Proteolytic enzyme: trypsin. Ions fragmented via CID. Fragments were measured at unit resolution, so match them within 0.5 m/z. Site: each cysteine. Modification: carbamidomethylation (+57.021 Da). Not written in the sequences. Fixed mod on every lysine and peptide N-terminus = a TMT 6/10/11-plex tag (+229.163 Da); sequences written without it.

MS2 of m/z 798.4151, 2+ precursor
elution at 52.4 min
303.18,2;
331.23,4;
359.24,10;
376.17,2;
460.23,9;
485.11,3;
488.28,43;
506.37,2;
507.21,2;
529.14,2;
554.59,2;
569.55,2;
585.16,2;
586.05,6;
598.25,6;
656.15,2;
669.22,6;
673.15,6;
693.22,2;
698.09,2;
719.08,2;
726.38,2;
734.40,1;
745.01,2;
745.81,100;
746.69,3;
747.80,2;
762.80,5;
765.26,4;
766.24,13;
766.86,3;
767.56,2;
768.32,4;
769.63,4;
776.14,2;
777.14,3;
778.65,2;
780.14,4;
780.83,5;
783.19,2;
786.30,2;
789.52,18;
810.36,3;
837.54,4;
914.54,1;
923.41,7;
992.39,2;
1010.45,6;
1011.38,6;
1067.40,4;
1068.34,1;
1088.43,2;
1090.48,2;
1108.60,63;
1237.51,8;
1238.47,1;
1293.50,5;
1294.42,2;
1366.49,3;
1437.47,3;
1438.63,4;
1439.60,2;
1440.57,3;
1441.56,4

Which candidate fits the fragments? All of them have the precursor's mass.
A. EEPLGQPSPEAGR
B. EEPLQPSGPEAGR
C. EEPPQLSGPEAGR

The peptide is EEPPQLSGPEAGR (C).

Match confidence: 99%
Assignments: 303.18 y3, 529.14 y5, 673.15 y7, 786.30 y8, 1011.38 y10, 1108.60 y11, 1237.51 y12, 359.24 b1, 488.28 b2, 585.16 b3, 810.36 b5, 923.41 b6, 1010.45 b7, 1067.40 b8, 1293.50 b10, 768.32 y8-H2O, 331.23 a1, 460.23 a2, 789.52 precursor-H2O++, 1068.34 b8 M+1, 1238.47 y12 M+1, 1294.42 b10 M+1